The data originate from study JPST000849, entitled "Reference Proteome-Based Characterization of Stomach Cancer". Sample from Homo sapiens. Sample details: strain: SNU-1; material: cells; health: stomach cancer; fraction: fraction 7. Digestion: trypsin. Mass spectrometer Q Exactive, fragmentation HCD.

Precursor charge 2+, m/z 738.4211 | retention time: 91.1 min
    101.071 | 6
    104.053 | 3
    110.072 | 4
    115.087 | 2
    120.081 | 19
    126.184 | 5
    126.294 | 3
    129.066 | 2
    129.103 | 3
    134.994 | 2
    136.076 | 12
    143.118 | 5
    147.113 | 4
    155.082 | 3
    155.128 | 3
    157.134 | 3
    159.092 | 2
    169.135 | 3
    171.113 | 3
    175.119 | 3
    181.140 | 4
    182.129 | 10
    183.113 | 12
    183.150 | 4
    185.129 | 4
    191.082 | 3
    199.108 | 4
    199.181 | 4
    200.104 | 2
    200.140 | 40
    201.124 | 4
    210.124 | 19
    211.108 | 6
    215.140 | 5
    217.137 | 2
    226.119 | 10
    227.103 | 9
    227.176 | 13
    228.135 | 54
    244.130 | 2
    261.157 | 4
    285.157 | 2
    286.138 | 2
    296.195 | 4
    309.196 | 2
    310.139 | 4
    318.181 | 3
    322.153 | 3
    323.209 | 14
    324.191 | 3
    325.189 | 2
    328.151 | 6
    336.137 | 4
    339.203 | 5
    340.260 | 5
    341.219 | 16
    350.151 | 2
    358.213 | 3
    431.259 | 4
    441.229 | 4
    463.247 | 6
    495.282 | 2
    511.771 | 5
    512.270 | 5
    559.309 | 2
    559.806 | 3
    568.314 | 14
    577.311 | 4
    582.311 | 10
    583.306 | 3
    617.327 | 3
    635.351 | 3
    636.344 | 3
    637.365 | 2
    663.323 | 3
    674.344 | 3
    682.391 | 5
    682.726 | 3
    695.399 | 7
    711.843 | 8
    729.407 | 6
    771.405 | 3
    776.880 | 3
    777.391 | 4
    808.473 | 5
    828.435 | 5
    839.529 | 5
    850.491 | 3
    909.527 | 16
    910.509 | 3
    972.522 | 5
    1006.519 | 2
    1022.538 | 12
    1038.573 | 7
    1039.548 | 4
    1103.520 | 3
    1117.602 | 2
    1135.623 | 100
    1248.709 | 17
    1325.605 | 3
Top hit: QVIPETLLSWQR[Label:13C(6)]
Estimated confidence: 99%
Next best: none found
Formula: C61[13C]6H108N18O19
Calculated mass: 1474.8239 Da
Precursor error: +2.5 ppm
Explained intensity: 61%
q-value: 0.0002
Taxon: Homo sapiens
Order not shown by the fragments: Q1-V2
Annotated peaks:
a1	101.07
imm(W)	159.09
y1	181.14
int LS-H2O	183.11
int PE-CO	199.11
int LL-CO	199.18
a2	200.14
int LS	201.12
b2-H2O	210.12
b2-NH3	211.11
int TL	215.14
int PE	227.10
int LL	227.18
b2	228.14
y2	309.20
int PET-H2O	310.14
b3-H2O	323.21
b3-NH3	324.19
int PET	328.15
b3	341.22
y3	495.28
y9-H2O 2+	559.31
y9-NH3 2+	559.81
y9 2+	568.31
y4	582.31
y5	695.40
prec-H2O 2+	729.41
y6	808.47
y7	909.53
y8	1038.57
y9-H2O	1117.60
y9	1135.62
y10	1248.71